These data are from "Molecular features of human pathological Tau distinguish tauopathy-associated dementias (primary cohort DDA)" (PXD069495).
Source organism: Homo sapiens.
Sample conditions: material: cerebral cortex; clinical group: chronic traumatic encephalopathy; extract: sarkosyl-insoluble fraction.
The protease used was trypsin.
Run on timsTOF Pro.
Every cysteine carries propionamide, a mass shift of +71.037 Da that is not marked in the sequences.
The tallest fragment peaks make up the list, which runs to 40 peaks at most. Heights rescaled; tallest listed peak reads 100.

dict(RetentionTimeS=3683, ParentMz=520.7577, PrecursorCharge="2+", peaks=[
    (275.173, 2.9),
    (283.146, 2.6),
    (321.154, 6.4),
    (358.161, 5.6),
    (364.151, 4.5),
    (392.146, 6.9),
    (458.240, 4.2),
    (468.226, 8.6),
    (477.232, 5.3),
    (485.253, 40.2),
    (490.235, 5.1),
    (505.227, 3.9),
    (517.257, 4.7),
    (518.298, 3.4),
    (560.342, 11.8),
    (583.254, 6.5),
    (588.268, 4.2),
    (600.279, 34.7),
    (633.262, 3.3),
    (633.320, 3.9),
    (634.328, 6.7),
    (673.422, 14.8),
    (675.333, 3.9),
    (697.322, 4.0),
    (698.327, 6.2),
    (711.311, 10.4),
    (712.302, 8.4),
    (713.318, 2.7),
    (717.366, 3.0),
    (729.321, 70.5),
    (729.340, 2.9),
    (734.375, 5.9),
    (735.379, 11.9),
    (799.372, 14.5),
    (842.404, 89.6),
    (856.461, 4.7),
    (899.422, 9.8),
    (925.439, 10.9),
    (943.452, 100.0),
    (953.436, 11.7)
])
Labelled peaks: y3 at 485.253; y4 at 600.279; y5 at 729.321; y6 at 842.404; y7 at 943.452; y2-NH3 at 321.154; y3-NH3 at 468.226; y4-NH3 at 583.254; y5-H2O at 711.311; y7-H2O at 925.439; int IED at 358.161; int EDF at 392.146; int IEDF at 505.227
Best candidate: PTIEDFYR
P(correct): 0.99
Alternatives: none in contention
Mods: none | Bonds covered: 5 of 7 | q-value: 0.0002 | Peptide ends: one end was not made by the enzyme | Residues the ladder does not order: F6-R8